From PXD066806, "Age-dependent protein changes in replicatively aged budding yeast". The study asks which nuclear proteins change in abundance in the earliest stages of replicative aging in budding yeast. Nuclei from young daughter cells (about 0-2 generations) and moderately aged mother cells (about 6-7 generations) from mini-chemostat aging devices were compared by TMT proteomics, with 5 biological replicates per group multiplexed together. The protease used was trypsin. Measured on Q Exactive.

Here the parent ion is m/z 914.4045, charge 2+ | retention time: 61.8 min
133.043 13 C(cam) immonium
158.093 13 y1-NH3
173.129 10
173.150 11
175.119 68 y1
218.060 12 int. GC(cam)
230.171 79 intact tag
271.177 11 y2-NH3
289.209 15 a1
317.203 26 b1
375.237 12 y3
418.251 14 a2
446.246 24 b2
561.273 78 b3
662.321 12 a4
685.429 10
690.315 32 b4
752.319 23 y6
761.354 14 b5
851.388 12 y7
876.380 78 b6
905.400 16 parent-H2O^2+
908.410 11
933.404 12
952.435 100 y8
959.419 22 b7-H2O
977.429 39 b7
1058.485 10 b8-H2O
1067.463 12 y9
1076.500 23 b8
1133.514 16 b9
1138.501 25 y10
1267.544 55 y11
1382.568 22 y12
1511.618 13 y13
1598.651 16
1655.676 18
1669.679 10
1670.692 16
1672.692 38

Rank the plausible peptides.
(tmt)-SEDEADTVGC(cam)C(cam)SLR [very high]

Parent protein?
DNA topoisomerase 1 (TOP1, P04786), residues 426 to 439.

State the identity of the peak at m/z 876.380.
The ion b6 gives the peak at m/z 876.380; it corresponds to the first 6 residues (SEDEAD), charge 1+.

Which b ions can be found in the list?
b1, b2, b3, b4, b5, b6, b7, b8 and b9.